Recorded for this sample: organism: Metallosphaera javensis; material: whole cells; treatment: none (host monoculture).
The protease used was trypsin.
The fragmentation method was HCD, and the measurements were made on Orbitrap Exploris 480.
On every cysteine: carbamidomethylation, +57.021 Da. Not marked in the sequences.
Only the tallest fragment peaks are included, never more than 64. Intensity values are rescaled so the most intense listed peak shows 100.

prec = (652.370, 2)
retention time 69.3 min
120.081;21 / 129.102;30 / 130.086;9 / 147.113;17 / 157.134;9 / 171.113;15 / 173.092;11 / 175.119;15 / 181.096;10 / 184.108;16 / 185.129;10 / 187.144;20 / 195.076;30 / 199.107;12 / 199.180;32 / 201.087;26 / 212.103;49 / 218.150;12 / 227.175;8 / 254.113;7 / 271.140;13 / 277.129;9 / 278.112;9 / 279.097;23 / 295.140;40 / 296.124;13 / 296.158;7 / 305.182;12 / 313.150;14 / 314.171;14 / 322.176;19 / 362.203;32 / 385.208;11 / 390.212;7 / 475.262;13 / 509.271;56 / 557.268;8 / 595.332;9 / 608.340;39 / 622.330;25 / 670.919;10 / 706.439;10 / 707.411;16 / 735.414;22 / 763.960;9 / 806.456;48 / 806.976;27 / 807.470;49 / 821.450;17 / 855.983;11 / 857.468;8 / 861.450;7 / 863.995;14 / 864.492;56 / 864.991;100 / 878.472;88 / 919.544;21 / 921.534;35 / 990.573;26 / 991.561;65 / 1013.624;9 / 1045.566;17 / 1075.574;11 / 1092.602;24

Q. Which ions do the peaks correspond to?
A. 175.119 (y1); 475.262 (y5); 622.330 (y6); 735.414 (y7); 806.456 (y8); 919.544 (y9); 990.573 (y10); 201.087 (b2); 314.171 (b3); 385.208 (b4); 296.158 (b3-H2O); 173.092 (a2); 120.081 (immonium F)

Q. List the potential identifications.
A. EAIALALFGGVSR
Confidence in the match: near certain, 98%

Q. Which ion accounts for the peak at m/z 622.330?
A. It is y6 at m/z 622.330: the last 6 residues (FGGVSR), charge 1+.

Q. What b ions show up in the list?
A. b2, b3 and b4.